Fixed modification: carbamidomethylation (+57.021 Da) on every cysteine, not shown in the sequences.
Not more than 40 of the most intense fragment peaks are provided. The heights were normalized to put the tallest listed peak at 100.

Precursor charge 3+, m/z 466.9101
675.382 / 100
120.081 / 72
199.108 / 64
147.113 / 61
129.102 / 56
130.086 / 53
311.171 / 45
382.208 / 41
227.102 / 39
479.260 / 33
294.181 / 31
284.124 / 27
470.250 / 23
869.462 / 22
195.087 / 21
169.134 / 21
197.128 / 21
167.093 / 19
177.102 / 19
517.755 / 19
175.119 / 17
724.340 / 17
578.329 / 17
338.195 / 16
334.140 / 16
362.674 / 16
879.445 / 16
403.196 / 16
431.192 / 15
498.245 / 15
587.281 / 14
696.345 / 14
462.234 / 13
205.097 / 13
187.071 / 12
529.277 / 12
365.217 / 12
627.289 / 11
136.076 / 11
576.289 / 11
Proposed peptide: PEGFVGHPVNAFK (confident, 99%)
PTMs: none | Monoisotopic mass: 1397.7092 Da | Protein match: Prolyl 4-hydroxylase subunit alpha-1 (P4HA1, P13674) | Location: 74-86 | Observed mass: 1397.708 Da | Residues whose order the peaks leave open: P1-E2
Peak labels: 120.081 Imm-F | 129.102 y1-H2O | 130.086 y1-NH3 | 147.113 y1 | 167.093 internal GH-CO | 169.134 internal PV-CO | 177.102 internal GF-CO | 187.071 internal EG | 195.087 internal GH | 197.128 internal PV | 199.108 a2 | 205.097 internal GF | 227.102 b2 | 284.124 b3 | 294.181 y2 | 311.171 internal PVN | 334.140 internal EGF | 338.195 y6(2+) | 362.674 b7(2+) | 365.217 y3 | 382.208 internal PVNA | 403.196 a4 | 431.192 b4 | 462.234 y4-NH3 | 479.260 y4 | 517.755 b10(2+) | 529.277 internal PVNAF | 578.329 y5 | 587.281 b6 | 675.382 y6 | 696.345 a7 | 724.340 b7 | 869.462 y8

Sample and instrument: Sampled organism(s): Homo sapiens. The sample: clinical group: histologically normal; time: fetal; material: ovary; extract: basic reversed-phase peptide fractionation; method: basic reversed-phase fractionation, LTQ Orbitrap Elite; fraction: 23. Fragment ions were generated by HCD.